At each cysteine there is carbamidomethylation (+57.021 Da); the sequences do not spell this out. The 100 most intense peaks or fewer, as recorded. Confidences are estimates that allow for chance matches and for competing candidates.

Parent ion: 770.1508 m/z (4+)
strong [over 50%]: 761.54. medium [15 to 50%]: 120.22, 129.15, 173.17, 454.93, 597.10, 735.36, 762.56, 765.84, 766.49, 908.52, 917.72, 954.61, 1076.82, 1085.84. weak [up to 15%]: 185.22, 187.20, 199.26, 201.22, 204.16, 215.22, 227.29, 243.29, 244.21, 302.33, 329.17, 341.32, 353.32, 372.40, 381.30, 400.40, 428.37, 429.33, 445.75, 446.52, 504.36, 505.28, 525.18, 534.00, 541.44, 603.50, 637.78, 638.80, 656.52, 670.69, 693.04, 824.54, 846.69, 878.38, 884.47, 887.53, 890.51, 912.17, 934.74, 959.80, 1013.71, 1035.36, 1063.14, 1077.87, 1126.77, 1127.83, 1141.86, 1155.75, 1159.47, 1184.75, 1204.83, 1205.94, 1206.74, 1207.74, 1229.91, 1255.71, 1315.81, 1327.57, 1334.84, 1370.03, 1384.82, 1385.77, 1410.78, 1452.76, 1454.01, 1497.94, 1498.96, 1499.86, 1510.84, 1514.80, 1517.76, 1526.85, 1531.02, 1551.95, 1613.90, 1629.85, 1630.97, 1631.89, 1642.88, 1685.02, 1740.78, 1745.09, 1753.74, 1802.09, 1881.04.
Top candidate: SLQVIKNDDLEELKELGSGTFGTVYHGK 0.99
Modifications: none; Formula: C136H217N35O46; Calculated mass: 3076.5717 Da; Explained intensity: 57%
Peak labels:
- 120.22: Imm-F
- 129.15: y(1)-H2O
- 173.17: a(2)
- 187.20: y(2)-NH3
- 201.22: b(2)
- 204.16: y(2)
- 302.33: y(5)++
- 329.17: b(3)
- 341.32: y(3)
- 381.30: y(7)++
- 400.40: a(4)
- 428.37: b(4)
- 454.93: y(8)++
- 504.36: y(4)
- 534.00: y(10)++
- 541.44: b(5)
- 603.50: y(5)
- 693.04: b(12)++
- 761.54: y(7)
- 762.56: y(7) M+1
- 846.69: y(23)+++
- 878.38: b(15)++ or y(24)-H2O+++
- 884.47: y(24)+++
- 890.51: y(8)-H2O
- 908.52: y(8)
- 912.17: y(17)++
- 934.74: b(16)++
- 1013.71: b(9)
- 1035.36: b(19)++
- 1076.82: b(20)-H2O++
- 1085.84: b(20)++
- 1126.77: b(10)
- 1127.83: b(10) M+1
- 1159.47: b(21)++
- 1255.71: b(11)
- 1384.82: b(12)
- 1385.77: b(12) M+1
- 1452.76: y(14)
- 1497.94: b(13)
- 1498.96: b(13) M+1

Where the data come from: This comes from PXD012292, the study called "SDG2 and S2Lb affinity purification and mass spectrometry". The sample under study is from Arabidopsis thaliana. Proteolysis was carried out with trypsin. Spectrometer: Orbitrap Fusion. Fragment m/z values are accurate only to about 0.5.